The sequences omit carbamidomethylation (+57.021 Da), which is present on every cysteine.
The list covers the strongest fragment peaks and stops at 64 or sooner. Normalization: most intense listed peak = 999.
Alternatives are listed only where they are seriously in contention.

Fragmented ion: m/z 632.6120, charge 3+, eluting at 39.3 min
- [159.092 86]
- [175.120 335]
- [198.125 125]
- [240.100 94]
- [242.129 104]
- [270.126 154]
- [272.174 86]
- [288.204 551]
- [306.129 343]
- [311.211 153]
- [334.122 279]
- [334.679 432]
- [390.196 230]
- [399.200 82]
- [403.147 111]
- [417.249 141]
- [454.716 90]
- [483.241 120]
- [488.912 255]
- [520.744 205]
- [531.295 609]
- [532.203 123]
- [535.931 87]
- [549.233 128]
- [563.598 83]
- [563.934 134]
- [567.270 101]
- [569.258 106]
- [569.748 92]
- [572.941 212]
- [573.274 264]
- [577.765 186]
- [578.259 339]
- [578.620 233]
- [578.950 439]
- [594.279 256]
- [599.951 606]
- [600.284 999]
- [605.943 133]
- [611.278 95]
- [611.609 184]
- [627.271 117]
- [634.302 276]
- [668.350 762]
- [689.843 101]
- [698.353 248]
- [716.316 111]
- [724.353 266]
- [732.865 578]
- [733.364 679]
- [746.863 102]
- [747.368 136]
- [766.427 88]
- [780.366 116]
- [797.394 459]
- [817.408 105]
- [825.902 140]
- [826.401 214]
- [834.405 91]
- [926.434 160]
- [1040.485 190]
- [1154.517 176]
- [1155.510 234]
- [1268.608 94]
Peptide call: M(+15.99)WS(+79.97)KLNNEEHNELR (95%)
Calculated monoisotopic mass: 1894.8033 Da | Matched intensity: 67% | Protein match: Receptor-interacting serine/threonine-protein kinase 1 (RIPK1, Q13546) | Organism: Homo sapiens | Neutral mass: 1894.814 Da | Order not fixed by the main ion series: M1-W2
Matched peaks: {"parent-H3PO4(3+)+i": 600.284, "y5": 668.350, "y12-H3PO4(2+)+i": 733.364, "y4": 531.295, "parent-H3PO4(3+)": 599.951, "y12-H3PO4(2+)": 732.865, "y2": 288.204, "y6": 797.394, "y5(2+)": 334.679, "a2": 306.129, "y1": 175.120, "b2": 334.122, "y10(2+)": 634.302, "y11(2+)": 698.353, "y6-H2O(2+)": 390.196, "y13-H3PO4(2+)+i": 826.401, "y8(2+)": 520.744, "y8": 1040.485, "y9(2+)": 577.765, "parent-CH4SO(3+)+i": 611.609, "y9": 1154.517, "y7": 926.434, "b2-CH4SO": 270.126, "y3": 417.249, "y13-H3PO4(2+)": 825.902, "y6-NH3": 780.366, "b3-H3PO4": 403.147, "y9-NH3(2+)": 569.258, "y11-NH3(2+)": 689.843, "parent-CH4SO(3+)": 611.278, "y7-H2O(2+)": 454.716, "W immonium": 159.092, "y6(2+)": 399.200}

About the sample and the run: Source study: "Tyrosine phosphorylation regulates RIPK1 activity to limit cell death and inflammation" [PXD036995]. The analysed material came from Homo sapiens. The study asks how tyrosine phosphorylation of RIPK1 regulates TNF-induced cell death and inflammation. For the proteomics part, Flag-tagged human RIPK1 was overexpressed in HEK293T cells and immunoprecipitated to identify associated proteins, including candidate kinases, by LC-MS/MS of excised gel bands. Conditions of this sample: strain: HEK293T; material: cells; genotype: overexpression of Flag-tagged human RIPK1; treatment: anti-Flag pull-down of Flag-RIPK1; extract: anti-Flag immunoprecipitate, in-gel tryptic digest. Proteolytic enzyme: trypsin. Note that the data were acquired on Orbitrap Fusion with HCD fragmentation.